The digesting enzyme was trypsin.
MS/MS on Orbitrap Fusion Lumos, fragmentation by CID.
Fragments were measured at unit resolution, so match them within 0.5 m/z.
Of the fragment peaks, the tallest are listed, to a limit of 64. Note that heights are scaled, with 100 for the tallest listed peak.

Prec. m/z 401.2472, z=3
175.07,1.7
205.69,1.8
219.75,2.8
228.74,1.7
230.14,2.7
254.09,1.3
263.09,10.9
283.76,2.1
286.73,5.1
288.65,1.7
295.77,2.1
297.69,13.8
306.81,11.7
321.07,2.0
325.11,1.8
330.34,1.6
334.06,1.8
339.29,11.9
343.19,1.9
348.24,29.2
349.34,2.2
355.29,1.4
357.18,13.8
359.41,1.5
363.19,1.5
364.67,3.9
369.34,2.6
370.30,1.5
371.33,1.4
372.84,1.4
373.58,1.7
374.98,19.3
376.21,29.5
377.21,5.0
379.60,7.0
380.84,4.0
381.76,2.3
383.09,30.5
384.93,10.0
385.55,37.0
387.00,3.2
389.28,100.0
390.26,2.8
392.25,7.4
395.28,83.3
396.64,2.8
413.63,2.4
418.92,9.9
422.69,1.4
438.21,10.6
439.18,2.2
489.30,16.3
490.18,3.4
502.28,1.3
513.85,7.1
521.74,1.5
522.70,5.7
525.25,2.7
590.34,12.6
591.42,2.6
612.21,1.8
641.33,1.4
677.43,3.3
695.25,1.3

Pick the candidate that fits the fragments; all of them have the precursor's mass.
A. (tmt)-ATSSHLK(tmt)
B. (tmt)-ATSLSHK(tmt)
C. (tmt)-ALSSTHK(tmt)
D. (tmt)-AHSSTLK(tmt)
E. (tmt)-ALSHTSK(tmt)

(tmt)-AHSSTLK(tmt), choice D.

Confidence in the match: 95%
Fragment annotation:
ion	m/z
b3 2+	263.09
b4-H2O 2+	297.69
b4 2+	306.81
y4 2+	339.29
b5-H2O 2+	348.24
b5 2+	357.18
y1	376.21
y1 M+1	377.21
y5 2+	383.09
prec-H2O 3+	395.28
b6 2+	413.63
b2	438.21
b2 M+1	439.18
y2	489.30
y2 M+1	490.18
b3	525.25
y3	590.34
y3 M+1	591.42
y4	677.43